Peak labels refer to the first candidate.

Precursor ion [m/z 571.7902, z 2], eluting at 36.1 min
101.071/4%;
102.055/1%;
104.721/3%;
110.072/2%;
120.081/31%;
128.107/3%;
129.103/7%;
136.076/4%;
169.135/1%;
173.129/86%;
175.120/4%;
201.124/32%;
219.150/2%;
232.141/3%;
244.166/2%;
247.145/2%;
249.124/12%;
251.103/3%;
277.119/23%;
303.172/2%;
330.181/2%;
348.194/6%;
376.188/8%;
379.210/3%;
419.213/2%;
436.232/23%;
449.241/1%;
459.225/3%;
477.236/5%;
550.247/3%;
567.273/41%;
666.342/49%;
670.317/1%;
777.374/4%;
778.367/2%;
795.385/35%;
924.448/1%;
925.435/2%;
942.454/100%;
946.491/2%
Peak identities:
175.120	y1+
232.141	y2+
379.210	y3+
436.232	y4+
567.273	y5+
666.342	y6+
795.385	y7+
942.454	y8+
201.124	b2+
348.194	b3+
477.236	b4+
550.247	y5-NH3+
777.374	y7-H2O+
924.448	y8-H2O+
925.435	y8-NH3+
330.181	b3-H2O+
459.225	b4-H2O+
173.129	a2+
449.241	a4+
219.150	VF-CO internal
247.145	VF internal
249.124	FE-CO internal
277.119	FE internal
376.188	VFE internal
102.055	immonium E
120.081	immonium F
Interpretation: TVFEVMGFGR
Conf.: 0.99
Modified residues: none | Formula: C52H79N13O14S | Mass error: +6.0 ppm | Cleavages seen: 8 of 9 | Organism: Nitratidesulfovibrio vulgaris | Observed mass: 1141.566 Da

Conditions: Species listed for the study: Nitratidesulfovibrio vulgaris str. Hildenborough and Methanococcus maripaludis S2. Sample details: material: whole cells; medium: CCMA medium, anaerobic, 37 °C; time: stationary phase. Digestion protease: trypsin. Tandem mass spectra were obtained on Orbitrap Exploris 480 by means of HCD fragmentation.